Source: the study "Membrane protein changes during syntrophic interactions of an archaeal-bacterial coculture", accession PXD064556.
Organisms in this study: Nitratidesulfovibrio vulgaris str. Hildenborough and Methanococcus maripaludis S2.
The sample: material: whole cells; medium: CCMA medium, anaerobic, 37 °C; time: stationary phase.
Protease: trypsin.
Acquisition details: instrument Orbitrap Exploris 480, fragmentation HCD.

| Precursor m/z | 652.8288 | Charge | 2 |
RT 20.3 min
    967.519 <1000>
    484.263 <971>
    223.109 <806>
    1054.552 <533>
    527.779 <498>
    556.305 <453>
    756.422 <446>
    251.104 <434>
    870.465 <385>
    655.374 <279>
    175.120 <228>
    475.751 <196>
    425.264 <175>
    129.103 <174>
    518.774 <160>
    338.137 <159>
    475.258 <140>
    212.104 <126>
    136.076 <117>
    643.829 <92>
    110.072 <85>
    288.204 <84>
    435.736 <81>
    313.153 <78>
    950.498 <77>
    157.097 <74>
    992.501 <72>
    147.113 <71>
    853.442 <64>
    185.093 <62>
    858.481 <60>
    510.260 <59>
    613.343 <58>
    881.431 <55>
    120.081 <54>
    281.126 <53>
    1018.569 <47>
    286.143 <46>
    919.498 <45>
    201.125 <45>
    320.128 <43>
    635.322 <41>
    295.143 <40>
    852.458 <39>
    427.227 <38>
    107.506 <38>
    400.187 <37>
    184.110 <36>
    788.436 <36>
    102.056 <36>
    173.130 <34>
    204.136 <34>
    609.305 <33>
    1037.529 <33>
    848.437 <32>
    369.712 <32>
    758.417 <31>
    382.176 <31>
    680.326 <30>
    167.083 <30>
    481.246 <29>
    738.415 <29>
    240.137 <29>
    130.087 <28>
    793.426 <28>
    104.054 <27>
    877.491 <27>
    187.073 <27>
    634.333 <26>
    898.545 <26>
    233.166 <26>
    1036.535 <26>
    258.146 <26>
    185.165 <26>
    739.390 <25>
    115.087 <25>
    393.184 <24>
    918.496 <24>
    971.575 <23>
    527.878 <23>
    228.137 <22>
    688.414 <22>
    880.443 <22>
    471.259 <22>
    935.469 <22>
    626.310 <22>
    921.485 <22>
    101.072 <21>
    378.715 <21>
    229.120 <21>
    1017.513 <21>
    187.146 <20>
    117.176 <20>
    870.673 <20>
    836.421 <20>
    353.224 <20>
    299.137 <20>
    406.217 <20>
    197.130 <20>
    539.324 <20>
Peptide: SYSPNTVMHLR, 0.99
Modifications: none
Monoisotopic mass: 1303.6343 Da
Mass error: +6.7 ppm
Bond coverage: 10 of 10
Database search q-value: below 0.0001
Organism: Nitratidesulfovibrio vulgaris
Observed mass: 1303.643 Da
Residues whose order the peaks leave open: none
Assigned peaks: M immonium 104.054, H immonium 110.072, Y immonium 136.076, SP-CO internal 157.097, SP-H2O internal 167.083, TV-CO internal 173.130, y1 175.120, PN-CO internal 184.110, SP internal 185.093, TV internal 201.125, PN internal 212.104, a2 223.109, b2 251.104, SPN-H2O internal 281.126, y2 288.204, PNT-H2O internal 295.143, SPN internal 299.137, PNT internal 313.153, b3-H2O 320.128, b3 338.137, y6-H2O^2 369.712, y6^2 378.715, SPNT internal 400.187, y3 425.264, y7-NH3^2 427.227, y7^2 435.736, y8-H2O^2 475.258, y8-NH3^2 475.751, y8^2 484.263, y9-H2O^2 518.774, y9^2 527.779, y4 556.305, y10^2 609.305, y5 655.374, PNTVMH internal 680.326, y6-H2O 738.415, y6-NH3 739.390, y6 756.422, y7-H2O 852.458, y7-NH3 853.442, y7 870.465, y8-NH3 950.498, y8 967.519, y9-H2O 1036.535, y9-NH3 1037.529, y9 1054.552